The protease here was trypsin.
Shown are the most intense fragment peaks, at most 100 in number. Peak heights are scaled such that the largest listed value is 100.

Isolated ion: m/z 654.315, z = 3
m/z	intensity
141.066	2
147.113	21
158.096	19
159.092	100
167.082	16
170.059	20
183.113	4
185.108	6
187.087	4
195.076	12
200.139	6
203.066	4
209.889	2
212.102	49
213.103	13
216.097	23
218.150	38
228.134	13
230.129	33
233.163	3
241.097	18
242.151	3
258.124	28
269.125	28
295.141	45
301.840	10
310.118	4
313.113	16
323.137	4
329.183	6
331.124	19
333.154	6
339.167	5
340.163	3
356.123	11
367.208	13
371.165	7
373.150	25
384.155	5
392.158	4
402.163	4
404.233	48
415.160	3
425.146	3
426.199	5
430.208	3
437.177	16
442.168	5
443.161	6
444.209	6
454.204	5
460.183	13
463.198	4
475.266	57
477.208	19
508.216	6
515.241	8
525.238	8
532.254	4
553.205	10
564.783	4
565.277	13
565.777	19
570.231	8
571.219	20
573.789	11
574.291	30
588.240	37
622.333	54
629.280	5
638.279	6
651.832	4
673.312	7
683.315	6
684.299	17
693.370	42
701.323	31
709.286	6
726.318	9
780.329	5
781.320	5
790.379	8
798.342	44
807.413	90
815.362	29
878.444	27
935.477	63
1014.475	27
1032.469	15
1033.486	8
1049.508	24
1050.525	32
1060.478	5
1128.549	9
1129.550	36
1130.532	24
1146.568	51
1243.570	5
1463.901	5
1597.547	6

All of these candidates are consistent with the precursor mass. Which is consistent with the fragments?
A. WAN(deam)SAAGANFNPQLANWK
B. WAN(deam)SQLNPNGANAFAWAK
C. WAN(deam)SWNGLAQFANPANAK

Answer: B

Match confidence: confident
Peaks accounted for:
imm. W 159.09
y(7) 807.41
y(9) 935.48
y(4) 475.27
y(5) 622.33
y(11) 1146.57
int. NP 212.10
y(3) 404.23
b(7)-NH3 798.34
y(6) 693.37
y(2) 218.15
b(5) 588.24
y(11)-NH3 1129.55
a(2) 230.13
b(6) 701.32
b(7) 815.36
b(2) 258.12
int. PNG 269.13
y(8) 878.44
b(3) 373.15
y(10) 1049.51
int. SQ 216.10
y(1) 147.11
b(5)-NH3 571.22
int. N(deam)SQ 331.12
b(6)-NH3 684.30
int. N(deam)SQ-H2O 313.11
b(4) 460.18
int. LN 228.13
y(11)-NH3^2 565.28
b(3)-NH3 356.12
y(11)^2 573.79
int. PNGANA 525.24
y(7)-NH3 790.38
b(5)-H2O 570.23
b(4)-NH3 443.16
b(6)-H2O 683.32
int. SQL 329.18
int. NAF 333.15
y(2)-H2O 200.14
int. N(deam)SQL 444.21
y(12)-NH3 1243.57
b(4)-H2O 442.17
int. PNGAN 454.20
int. AN(deam)SQ 402.16
int. N(deam)S 203.07
int. PNGA 340.16
int. QL 242.15